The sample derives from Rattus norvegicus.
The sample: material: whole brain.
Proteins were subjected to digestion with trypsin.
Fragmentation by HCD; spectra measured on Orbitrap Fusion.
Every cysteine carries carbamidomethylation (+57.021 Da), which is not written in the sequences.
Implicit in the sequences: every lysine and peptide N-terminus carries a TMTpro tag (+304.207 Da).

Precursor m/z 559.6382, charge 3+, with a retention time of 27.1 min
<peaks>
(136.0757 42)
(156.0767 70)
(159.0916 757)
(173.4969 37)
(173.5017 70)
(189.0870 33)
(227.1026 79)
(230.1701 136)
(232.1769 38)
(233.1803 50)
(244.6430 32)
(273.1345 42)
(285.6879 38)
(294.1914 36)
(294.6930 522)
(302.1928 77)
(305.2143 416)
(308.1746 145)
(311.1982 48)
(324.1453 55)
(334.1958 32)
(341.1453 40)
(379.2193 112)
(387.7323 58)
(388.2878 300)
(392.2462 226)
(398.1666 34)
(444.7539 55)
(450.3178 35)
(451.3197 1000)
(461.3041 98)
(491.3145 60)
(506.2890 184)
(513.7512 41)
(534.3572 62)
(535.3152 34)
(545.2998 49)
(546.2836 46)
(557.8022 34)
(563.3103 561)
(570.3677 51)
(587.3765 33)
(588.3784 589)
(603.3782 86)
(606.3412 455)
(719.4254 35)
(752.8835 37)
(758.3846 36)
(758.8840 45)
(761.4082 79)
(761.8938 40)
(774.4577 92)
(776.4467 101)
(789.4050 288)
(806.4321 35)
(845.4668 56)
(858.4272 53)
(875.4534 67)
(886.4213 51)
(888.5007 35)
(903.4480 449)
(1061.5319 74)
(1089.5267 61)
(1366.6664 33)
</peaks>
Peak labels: 451.3197 is y1 +K, 588.3784 is y2 +H, 294.6930 is y2^2, 774.4577 is y3 +W, 387.7323 is y3^2, 888.5007 is y4 +N, 444.7539 is y4^2, 557.8022 is y6^2 +PE, 392.2462 is b1 +S, 506.2890 is b2 +N, 563.3103 is b3 +G, 789.4050 is b5 +PE, 903.4480 is b6 +N, 1089.5267 is b7 +W, 570.3677 is y2-H2O, 379.2193 is y3-NH3^2, 545.2998 is b3-H2O, 546.2836 is b3-NH3, 886.4213 is b6-NH3, 535.3152 is a3, 761.4082 is a5, 875.4534 is a6, 1061.5319 is a7, 227.1026 is int. PE, 324.1453 is int. WH, 341.1453 is int. PEN, 398.1666 is int. NGPE, 159.0916 is imm W, 305.2143 is cleaved tag
Top candidate: SNGPENWHK, high
Elemental formula: C62[13C]14H115N17[15N]4O21
Monoisotopic mass: 1675.8927 Da
Mass error: +0.0 ppm
Backbone bonds with an ion: 7 of 8
Order not fixed by the main ion series: P4-E5